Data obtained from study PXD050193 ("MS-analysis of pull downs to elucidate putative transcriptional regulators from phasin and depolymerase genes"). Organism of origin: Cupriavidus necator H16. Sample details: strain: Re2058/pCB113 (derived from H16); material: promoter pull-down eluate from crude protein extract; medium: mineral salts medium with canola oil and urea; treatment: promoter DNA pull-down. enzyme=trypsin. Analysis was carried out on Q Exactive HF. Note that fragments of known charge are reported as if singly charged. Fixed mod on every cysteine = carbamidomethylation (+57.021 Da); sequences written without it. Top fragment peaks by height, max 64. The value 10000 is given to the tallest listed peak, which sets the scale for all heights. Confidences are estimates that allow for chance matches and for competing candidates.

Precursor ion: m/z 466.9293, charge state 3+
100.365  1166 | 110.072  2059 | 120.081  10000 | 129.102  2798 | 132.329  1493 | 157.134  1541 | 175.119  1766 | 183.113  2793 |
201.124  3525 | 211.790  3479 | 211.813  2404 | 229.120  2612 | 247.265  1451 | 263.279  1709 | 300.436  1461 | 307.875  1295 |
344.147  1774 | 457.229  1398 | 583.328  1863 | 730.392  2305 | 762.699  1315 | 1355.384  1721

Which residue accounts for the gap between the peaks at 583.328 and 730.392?
It works out to 147.064, which fits phenylalanine (F) (residue mass 147.068).

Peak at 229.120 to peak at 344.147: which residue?
The difference is 115.027, which corresponds to aspartate (D), residue mass 115.027.

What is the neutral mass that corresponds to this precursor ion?
1397.766 Da = 3 × (m/z − 1.00728).

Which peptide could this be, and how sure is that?
IDDIIVFHALSR
Estimated probability: 99%

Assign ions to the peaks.
y1+: 175.119
y5+: 583.328
y6+: 730.392
b2+: 229.120
b3+: 344.147
b4+: 457.229
a2+: 201.124
imm(H): 110.072
imm(F): 120.081